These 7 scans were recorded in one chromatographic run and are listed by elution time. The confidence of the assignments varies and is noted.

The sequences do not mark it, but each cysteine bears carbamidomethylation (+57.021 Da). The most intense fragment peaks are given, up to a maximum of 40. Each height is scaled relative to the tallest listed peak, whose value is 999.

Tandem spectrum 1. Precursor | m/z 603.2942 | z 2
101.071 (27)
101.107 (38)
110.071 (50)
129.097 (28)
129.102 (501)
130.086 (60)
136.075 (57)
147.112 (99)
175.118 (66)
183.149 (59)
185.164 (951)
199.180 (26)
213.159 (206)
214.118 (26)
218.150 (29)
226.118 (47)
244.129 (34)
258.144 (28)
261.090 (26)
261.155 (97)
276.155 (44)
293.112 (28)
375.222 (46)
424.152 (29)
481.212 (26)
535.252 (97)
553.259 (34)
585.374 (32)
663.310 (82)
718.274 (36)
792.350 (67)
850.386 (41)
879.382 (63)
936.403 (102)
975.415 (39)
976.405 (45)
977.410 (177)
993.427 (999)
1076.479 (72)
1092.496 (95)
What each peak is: none
Leading candidate: unidentified

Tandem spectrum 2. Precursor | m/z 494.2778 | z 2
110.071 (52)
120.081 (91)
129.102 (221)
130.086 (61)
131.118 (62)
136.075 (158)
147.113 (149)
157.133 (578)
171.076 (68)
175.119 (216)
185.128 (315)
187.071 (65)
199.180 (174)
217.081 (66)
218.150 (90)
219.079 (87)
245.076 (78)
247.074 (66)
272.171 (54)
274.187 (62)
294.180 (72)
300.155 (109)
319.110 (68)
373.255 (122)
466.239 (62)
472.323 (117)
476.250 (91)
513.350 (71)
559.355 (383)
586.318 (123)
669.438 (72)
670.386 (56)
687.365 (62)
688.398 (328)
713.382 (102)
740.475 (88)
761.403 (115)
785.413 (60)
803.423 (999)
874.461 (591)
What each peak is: none
Leading candidate: not identified

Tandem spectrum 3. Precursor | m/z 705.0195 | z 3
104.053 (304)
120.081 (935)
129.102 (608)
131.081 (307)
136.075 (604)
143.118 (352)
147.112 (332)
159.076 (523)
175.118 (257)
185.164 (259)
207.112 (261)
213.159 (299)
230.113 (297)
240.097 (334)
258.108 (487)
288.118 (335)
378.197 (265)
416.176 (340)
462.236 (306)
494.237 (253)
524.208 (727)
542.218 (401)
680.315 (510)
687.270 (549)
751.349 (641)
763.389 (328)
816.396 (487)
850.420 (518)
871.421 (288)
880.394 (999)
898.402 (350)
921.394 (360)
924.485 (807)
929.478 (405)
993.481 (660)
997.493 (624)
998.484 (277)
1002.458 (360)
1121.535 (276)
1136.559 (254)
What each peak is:
  147.112 y1
  378.197 y4
  763.389 y8
  850.420 y9
  997.493 y10
  871.421 b8
  1002.458 b9
  129.102 y1-H2O
  143.118 a2
  104.053 M immonium
  120.081 F immonium
Leading candidate: AVNQDKTNMLFSGTNISSGK at M+1
P(correct): 0.90
PTMs: none
Molecular formula: C88H146N26O32S
Calculated monoisotopic mass: 2111.0317 Da
Cleavages seen: 7 of 19
From protein: Calcium-transporting ATPase (LOC116307218, A0A6P8J171)
Location: 199-218
Residues the ladder does not order: A1-N8, G13-I16, S17-G19

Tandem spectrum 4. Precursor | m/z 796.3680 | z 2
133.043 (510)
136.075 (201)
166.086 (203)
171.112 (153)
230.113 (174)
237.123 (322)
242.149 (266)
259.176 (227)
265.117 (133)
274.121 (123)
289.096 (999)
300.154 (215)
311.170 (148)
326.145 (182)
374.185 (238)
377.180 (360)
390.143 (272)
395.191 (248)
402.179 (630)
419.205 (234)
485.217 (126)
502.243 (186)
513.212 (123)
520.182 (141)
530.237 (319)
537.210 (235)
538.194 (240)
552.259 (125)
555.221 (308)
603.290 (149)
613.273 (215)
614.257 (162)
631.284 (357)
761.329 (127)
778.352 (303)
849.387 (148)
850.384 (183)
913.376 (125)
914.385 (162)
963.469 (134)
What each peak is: none
Leading candidate: no confident match

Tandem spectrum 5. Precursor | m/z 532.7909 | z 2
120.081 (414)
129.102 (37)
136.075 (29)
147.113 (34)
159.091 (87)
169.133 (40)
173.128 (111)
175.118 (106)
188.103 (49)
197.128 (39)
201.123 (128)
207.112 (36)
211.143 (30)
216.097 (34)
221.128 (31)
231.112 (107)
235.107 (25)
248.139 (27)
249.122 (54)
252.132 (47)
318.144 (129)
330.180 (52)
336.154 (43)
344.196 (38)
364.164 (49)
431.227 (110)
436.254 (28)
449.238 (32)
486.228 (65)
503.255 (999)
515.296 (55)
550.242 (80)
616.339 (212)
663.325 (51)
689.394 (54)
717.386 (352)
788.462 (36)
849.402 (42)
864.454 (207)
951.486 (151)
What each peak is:
  175.118 y1
  503.255 y5
  252.132 y5^2+
  616.339 y6
  717.386 y7
  864.454 y8
  951.486 y9
  201.123 b2
  449.238 b4
  486.228 y5-NH3
  330.180 b3-H2O
  431.227 b4-H2O
  173.128 a2
  207.112 internal-SF-CO
  211.143 internal-LP
  221.128 internal-FT-CO
  231.112 internal-FT-H2O
  235.107 internal-SF
  249.122 internal-FT
  318.144 internal-SFT-H2O
  336.154 internal-SFT
  120.081 F immonium
Leading candidate: LSFTLPSGSR
P(correct): 0.99
PTMs: none
Molecular formula: C47H77N13O15
Calculated monoisotopic mass: 1063.5662 Da
Precursor mass error: +1.0 ppm
Cleavages seen: 6 of 9
From protein: Transmembrane emp24 domain-containing protein 10-like (LOC116291098, A0A6P8HEC6)
Location: 23-32
Residues the ladder does not order: P6-S9

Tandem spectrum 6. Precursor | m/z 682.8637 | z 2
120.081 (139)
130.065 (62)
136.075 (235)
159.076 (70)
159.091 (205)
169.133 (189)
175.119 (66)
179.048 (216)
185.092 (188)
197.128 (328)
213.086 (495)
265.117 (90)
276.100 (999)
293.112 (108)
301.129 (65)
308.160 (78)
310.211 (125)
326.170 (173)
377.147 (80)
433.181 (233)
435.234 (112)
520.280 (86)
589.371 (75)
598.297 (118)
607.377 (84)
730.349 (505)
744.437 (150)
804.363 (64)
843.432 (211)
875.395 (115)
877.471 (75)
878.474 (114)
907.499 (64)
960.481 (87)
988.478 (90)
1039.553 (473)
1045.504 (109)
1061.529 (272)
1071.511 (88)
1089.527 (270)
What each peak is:
  433.181 y3
  730.349 y6
  843.432 y7
  1039.553 y9
  520.280 y9^2+
  213.086 b2
  326.170 b3
  308.160 b3-H2O
  185.092 a2
  310.211 internal-IPV
  435.234 internal-PTVH
  598.297 internal-PTVHY
  607.377 internal-PVLPTV
  136.075 Y immonium
Leading candidate: DPIPVLPTVHYN
P(correct): 0.90
PTMs: none
Molecular formula: C64H97N15O18
Calculated monoisotopic mass: 1363.7136 Da
Precursor mass error: -0.6 ppm
Cleavages seen: 5 of 11
From protein: Succinate dehydrogenase [ubiquinone] flavoprotein subunit, mitochondrial (LOC116293155, A0A6P8HUS3)
Location: 398-409
Residues the ladder does not order: D1-P2, P4-V5, P7-V9, H10-N12

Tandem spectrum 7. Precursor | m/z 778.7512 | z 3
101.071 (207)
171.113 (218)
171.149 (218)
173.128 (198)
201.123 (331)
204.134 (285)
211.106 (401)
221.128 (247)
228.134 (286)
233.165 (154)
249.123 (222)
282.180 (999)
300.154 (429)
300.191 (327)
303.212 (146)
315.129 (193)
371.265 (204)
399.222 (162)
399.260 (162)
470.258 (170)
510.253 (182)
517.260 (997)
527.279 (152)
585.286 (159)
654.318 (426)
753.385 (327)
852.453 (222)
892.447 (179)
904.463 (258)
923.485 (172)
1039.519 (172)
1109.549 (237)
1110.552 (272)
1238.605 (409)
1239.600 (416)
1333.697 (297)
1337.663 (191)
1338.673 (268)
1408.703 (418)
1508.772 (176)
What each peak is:
  204.134 y2
  517.260 y5
  654.318 y6
  753.385 y7
  852.453 y8
  923.485 y9
  1109.549 y11
  1238.605 y12
  1337.663 y13
  1408.703 y14
  201.123 b2
  300.191 b3
  399.260 b4
  282.180 b3-H2O
  173.128 a2
  371.265 a4
  171.113 internal-VA
  228.134 internal-VQ
  300.154 internal-GEL
  315.129 internal-QGE
  399.222 internal-GELV
  101.071 Q immonium
  1110.552 y11 isotope
  1239.600 y12 isotope
  1338.673 y13 isotope
Leading candidate: LSVVQGELVAVEAN(+0.98)AVVHPTDGK at M+1
P(correct): 0.90
PTMs: deamidation on N14
Molecular formula: C102H169N27O35
Calculated monoisotopic mass: 2332.2274 Da
Cleavages seen: 13 of 22
From protein: Core histone macro-H2A.1-like (LOC116294174, A0A6P8HPR2)
Location: 200-222
Residues the ladder does not order: L1-S2, Q5-V9, A13-N14, P19-D21, G22-K23

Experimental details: The origin of the sample is Actinia fragacea. Sample details: material: nematocysts; extract: SDT buffer protein extract, trypsin digest. Digest: trypsin. The mass spectrometer used for acquisition was Q Exactive HF.